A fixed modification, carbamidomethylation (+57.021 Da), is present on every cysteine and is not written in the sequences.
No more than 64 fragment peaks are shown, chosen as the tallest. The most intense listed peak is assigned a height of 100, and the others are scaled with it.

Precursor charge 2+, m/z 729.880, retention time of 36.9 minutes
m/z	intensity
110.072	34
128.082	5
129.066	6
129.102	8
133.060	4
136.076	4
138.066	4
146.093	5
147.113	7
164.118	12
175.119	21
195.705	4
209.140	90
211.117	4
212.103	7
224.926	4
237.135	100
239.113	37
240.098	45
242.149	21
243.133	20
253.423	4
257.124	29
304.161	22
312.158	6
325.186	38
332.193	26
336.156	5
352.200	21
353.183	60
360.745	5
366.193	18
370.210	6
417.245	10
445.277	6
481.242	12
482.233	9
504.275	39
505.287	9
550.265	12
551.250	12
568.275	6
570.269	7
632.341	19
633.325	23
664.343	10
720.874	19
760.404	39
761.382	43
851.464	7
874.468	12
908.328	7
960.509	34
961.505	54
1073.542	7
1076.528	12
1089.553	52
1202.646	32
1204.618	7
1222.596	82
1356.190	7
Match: QQIQSIQ[Deamidated]QSIER (prob. 0.40); or QQIQSIQQ[Deamidated]SIER (prob. 0.35); or QQIQ[Deamidated]SIQQSIER (prob. 0.20)
Source protein: NHP2-like protein 1 (SNU13, P55769)
Location: 114-125
Taxon: Homo sapiens
Ion assignments (first sequence): b(3)-17 353.183, y(8) 961.505, y(9) 1089.553, b(2)-17 240.098, y(6) 761.382, y(4) 504.275, b(2)-18 239.113, y(10) 1202.646, b(2) 257.124, y(2) 304.161, y(1) 175.119, internal-QI 242.149, b(3)-18 352.200, internal-IQ[Deamidated] 243.133, y(5) 632.341, precursor-18^2+ 720.874, y(8)^2+ 481.242, y(7) 874.468, y(3) 417.245, b(5)-17 568.275, b(3) 370.210

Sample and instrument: Sample from Homo sapiens. Proteins were cut into peptides with trypsin. The spectra were recorded with HCD fragmentation.